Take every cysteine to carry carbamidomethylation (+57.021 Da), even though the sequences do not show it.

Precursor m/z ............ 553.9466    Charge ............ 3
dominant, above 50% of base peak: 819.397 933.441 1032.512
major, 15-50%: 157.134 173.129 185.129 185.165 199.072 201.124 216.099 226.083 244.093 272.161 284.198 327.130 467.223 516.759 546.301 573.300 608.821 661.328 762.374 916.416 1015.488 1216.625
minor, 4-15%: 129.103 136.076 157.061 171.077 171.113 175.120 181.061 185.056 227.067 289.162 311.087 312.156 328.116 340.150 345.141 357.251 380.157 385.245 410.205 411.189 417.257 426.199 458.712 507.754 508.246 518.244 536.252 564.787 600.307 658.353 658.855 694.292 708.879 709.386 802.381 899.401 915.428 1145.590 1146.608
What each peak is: 157.13 is int(AI-CO); 171.11 is int(VA); 173.13 is int(TV-CO); 175.12 is y1; 185.13 is int(AI); 201.12 is int(TV); 216.10 is a2; 226.08 is b2-H2O; 227.07 is b2-NH3; 244.09 is b2; 272.16 is int(TVA); 284.20 is int(VAI); 289.16 is y2; 327.13 is b3-H2O; 328.12 is b3-NH3; 345.14 is b3; 385.25 is int(TVAI); 410.21 is y7^2; 417.26 is y3; 426.20 is b4-H2O; 458.71 is y8-NH3^2; 467.22 is y8^2; 507.75 is y9-H2O^2; 508.25 is y9-NH3^2; 516.76 is y9^2; 546.30 is y4; 564.79 is y10-NH3^2; 573.30 is y10^2; 600.31 is y11-NH3^2; 608.82 is y11^2; 658.35 is y12^2; 658.86 is y12^2 iso1; 661.33 is y5; 708.88 is y13^2; 709.39 is b7-H2O; 762.37 is y6; 819.40 is y7; 915.43 is y8-H2O; 916.42 is y8-NH3; 933.44 is y8; 1015.49 is y9-NH3; 1032.51 is y9; 1145.59 is y10; 1216.63 is y11
Assignment: NETVAIVNGTDEKNR (prob. 0.99)
Molecular formula: C67H114N22O27
Calculated monoisotopic mass: 1658.8224 Da
Matched intensity: 84%
Cleavages seen: 13 of 14
Source protein: Phospho-2-dehydro-3-deoxyheptonate aldolase (FUG_LOCUS145574, A0A2H3FI92)
Residues: 54-68
Measured neutral mass: 1658.818 Da

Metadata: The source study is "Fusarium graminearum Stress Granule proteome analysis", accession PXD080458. Sample origin: Fusarium graminearum. Sample conditions: extract: stress granule-enriched fraction. Protease: trypsin. The peptides were measured on Q Exactive.